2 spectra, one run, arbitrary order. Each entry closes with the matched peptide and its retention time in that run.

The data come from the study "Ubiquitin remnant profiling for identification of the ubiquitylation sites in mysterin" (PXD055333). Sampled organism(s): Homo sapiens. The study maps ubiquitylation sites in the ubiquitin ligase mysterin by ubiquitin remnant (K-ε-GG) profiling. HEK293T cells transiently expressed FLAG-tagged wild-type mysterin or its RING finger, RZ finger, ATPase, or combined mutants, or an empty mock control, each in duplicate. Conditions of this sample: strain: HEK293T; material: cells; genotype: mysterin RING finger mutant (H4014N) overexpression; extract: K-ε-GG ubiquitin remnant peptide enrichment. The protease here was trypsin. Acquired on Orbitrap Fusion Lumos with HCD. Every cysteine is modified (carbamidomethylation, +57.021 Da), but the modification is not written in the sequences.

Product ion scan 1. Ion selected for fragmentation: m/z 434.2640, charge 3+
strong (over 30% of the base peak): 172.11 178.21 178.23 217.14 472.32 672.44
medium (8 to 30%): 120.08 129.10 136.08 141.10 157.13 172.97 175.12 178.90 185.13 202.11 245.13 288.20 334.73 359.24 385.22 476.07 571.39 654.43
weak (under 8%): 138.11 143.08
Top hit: MLAAK(gg)TVLAIR (prob. 0.99)
Ions assigned: 472.32 is y4, 217.14 is a2, 672.44 is y6, 175.12 is y1, 359.24 is y3, 571.39 is y5, 245.13 is b2, 288.20 is y2, 157.13 is LA-28 internal, 385.22 is AAK(gg) internal, 185.13 is LA internal, 654.43 is y6-18
Retention time: 62.1 min

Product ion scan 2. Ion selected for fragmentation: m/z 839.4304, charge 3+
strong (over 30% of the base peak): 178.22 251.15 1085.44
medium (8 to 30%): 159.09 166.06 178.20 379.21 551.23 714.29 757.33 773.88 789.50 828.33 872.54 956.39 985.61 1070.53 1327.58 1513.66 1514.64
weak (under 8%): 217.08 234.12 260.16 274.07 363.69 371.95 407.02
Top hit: LHQLLALTLWK(gg)EQNYCESR (prob. 0.99)
Ions assigned: 1085.44 is y8, 251.15 is b2, 1327.58 is y9, 956.39 is y7, 985.61 is b9-18, 1513.66 is y10, 714.29 is y5, 379.21 is b3, 828.33 is y6, 159.09 is Imm-W, 551.23 is y4, 789.50 is b7, 872.54 is b8-18, 757.33 is y10(2+), 217.08 is ES internal
Retention time: 76.3 min